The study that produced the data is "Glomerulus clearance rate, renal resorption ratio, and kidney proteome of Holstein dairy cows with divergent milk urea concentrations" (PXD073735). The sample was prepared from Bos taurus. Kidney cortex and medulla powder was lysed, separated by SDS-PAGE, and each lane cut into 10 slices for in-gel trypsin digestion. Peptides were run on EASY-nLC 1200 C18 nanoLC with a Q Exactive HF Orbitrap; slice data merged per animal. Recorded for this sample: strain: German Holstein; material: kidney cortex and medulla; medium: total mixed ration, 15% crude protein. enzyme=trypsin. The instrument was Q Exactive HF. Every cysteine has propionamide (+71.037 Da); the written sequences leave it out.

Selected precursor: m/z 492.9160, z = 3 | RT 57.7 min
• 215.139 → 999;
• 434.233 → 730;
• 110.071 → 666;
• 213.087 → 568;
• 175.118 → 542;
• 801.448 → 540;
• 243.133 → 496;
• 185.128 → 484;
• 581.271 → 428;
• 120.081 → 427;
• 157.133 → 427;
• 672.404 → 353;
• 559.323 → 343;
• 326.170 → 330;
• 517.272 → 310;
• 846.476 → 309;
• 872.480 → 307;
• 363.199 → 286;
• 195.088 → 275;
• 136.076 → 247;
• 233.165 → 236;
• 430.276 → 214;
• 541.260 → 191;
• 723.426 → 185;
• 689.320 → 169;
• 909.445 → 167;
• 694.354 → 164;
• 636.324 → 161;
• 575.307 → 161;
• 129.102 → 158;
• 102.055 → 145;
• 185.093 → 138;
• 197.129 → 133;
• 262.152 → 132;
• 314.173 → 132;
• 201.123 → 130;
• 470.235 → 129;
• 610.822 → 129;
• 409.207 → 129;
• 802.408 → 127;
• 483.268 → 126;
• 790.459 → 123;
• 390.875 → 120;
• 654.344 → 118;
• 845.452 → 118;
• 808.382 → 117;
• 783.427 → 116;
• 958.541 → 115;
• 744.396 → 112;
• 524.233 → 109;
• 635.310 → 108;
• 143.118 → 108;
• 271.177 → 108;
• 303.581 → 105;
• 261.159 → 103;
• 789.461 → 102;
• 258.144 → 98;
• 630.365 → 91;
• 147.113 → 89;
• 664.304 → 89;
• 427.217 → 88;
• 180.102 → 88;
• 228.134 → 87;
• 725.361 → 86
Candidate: LEPDLTNLM[Oxidation]ATSR (almost certain)
Calculated monoisotopic mass: 1475.7290 Da
Precursor mass error: -1.9 ppm
Cleavages seen: 8 of 12
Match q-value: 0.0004
Source protein: Angiotensin-converting enzyme (ACE, P12820)
Precursor neutral mass: 1475.726 Da
Order taken from the database: L1-E2, P3-L5, T6-N7
Matched peaks: immonium E (102.06); y1 (175.12); a2 (215.14); b2 (243.13); y2 (262.15); PDL internal (326.17); y3 (363.20); PDLT internal (427.22); y4 (434.23); y5-64 (517.27); PDLTN internal (541.26); y5 (581.27); PDLTNL internal (654.34); y6 (694.35); y7-64 (744.40); y8 (909.45)
Probably mixed in: LAELEAALR, charge 2, m/z 493.29; its peaks: b2 (185.13); b3 (314.17); y4 (430.28); y6 (672.40); y7 (801.45); y8 (872.48)